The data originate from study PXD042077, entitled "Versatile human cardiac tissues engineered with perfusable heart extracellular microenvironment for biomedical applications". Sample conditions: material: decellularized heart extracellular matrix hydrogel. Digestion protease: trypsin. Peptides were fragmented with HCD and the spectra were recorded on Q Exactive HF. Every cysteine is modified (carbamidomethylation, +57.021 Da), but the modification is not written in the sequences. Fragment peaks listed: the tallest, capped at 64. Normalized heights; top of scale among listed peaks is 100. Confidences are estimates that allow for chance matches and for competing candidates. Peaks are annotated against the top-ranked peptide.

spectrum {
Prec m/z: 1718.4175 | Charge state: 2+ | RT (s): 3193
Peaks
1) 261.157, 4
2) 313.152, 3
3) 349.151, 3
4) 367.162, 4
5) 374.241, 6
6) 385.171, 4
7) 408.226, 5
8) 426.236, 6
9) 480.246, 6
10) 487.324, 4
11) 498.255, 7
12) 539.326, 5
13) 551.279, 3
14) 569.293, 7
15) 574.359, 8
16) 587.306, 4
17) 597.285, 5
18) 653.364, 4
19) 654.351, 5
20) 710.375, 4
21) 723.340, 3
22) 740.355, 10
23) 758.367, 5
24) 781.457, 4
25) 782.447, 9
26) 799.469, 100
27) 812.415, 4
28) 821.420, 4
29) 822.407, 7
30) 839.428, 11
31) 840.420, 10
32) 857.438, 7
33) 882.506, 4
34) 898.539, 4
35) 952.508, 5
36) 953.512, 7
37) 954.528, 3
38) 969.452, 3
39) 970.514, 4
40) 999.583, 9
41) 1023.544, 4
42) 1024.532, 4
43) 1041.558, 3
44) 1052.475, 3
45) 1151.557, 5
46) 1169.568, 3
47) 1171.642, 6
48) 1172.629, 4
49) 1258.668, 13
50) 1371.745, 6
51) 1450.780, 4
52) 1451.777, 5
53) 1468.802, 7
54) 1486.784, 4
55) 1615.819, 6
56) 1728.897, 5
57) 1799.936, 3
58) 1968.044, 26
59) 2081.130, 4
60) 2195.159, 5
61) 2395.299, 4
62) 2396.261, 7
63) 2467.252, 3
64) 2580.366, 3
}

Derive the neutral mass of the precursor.
Using (m/z − 1.00728) × 2, the mass is 3434.820 Da.

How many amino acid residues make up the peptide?
A total of 34 residues.

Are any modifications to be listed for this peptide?
No, there is none to report.

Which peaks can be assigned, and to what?
261.157 = y2 +NK; 374.241 = y3 +L; 487.324 = y4 +I; 574.359 = y5 +S; 799.469 = y7 +PQ; 898.539 = y8 +V; 999.583 = y9 +T; 1171.642 = y11 +GD; 1258.668 = y12 +S; 1371.745 = y13 +I; 1486.784 = y14 +D; 1615.819 = y15 +E; 1728.897 = y16 +I; 1799.936 = y17 +A; 1968.044 = y19 +PA; 2081.130 = y20 +L; 2195.159 = y21 +N; 2395.299 = y23 +SL; 587.306 = b6; 758.367 = b8 +NG; 857.438 = b9 +V; 970.514 = b10 +L; 1041.558 = b11 +A; 1468.802 = b15; 781.457 = y7-H2O; 782.447 = y7-NH3; 385.171 = b4-H2O; 498.255 = b5-H2O; 569.293 = b6-H2O; 740.355 = b8-H2O; 839.428 = b9-H2O; 840.420 = b9-NH3; 952.508 = b10-H2O; 1023.544 = b11-H2O; 1024.532 = b11-NH3; 1450.780 = b15-H2O; 1451.777 = b15-NH3; 313.152 = int. PQS; 426.236 = int. TVPQ; 597.285 = int. PAAIED; 653.364 = int. PQSILN

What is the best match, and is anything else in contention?
1) EATTLANGVLASLNLPAAIEDISGDTVPQSILNK: near certain

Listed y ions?
y2, y3, y4, y5, y7, y8, y9, y11, y12, y13, y14, y15, y16, y17, y19, y20, y21 and y23.

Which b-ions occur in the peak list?
b6, b8, b9, b10, b11 and b15.

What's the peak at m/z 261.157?
That's y2 at m/z 261.157, in other words the last 2 residues (NK), charge 1+.